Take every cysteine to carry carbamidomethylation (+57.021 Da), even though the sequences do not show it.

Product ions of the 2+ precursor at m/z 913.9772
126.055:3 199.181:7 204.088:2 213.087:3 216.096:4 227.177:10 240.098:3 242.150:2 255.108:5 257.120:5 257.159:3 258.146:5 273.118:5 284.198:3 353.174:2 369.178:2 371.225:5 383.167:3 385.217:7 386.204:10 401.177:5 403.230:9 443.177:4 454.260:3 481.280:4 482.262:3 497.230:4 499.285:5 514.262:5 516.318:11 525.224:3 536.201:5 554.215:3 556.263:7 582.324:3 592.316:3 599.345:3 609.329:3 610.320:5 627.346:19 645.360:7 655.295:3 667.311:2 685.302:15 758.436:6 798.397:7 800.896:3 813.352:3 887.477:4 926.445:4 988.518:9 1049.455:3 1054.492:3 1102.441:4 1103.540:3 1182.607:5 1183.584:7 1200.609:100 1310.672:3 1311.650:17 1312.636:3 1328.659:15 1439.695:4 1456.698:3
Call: LLGSQQPDTELEIQQK (0.99)
Modifications: none
Calculated monoisotopic mass: 1825.9422 Da
Error: -1.3 ppm
Backbone bonds with an ion: 12 of 15
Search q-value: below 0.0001
Protein match: Isoleucine--tRNA ligase, mitochondrial (IARS2, A0A0B8RZH4)
Protein positions: 3-18
Species: Sus scrofa
Ion assignments: 403.230 (y3+) | 516.318 (y4+) | 645.360 (y5+) | 758.436 (y6+) | 887.477 (y7+) | 988.518 (y8+) | 1103.540 (y9+) | 1200.609 (y10+) | 1328.659 (y11+) | 800.896 (y14++) | 227.177 (b2+) | 284.198 (b3+) | 371.225 (b4+) | 499.285 (b5+) | 627.346 (b6+) | 1182.607 (b11+) | 1311.650 (b12+) | 257.159 (y2-H2O+) | 258.146 (y2-NH3+) | 385.217 (y3-H2O+) | 386.204 (y3-NH3+) | 1183.584 (y10-NH3+) | 1310.672 (y11-H2O+) | 1439.695 (y12-NH3+) | 481.280 (b5-H2O+) | 482.262 (b5-NH3+) | 609.329 (b6-H2O+) | 610.320 (b6-NH3+) | 199.181 (a2+) | 213.087 (internal PD) | 216.096 (internal SQ) | 242.150 (internal IQ) | 255.108 (internal GSQ-H2O) | 273.118 (internal GSQ) | 401.177 (internal GSQQ) | 443.177 (internal PDTE) | 556.263 (internal PDTEL) | 685.302 (internal PDTELE)

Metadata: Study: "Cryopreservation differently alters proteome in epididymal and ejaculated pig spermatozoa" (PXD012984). The sample was prepared from Sus scrofa domesticus. Sample conditions: material: spermatozoa. The proteins had been digested by trypsin. The measurements were made on TripleTOF 5600.